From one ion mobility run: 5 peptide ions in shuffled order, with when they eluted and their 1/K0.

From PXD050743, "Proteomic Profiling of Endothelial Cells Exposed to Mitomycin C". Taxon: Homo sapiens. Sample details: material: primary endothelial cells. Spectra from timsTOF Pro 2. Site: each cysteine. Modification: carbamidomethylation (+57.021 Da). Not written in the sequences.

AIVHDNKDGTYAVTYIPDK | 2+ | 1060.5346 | 22.2 min | 1.189
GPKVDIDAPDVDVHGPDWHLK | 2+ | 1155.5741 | 35.1 min | 1.220
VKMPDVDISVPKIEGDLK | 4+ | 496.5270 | 44.2 min | 0.835
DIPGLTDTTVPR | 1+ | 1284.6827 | 32.6 min | 1.547
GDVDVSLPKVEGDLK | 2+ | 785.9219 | 32.7 min | 1.059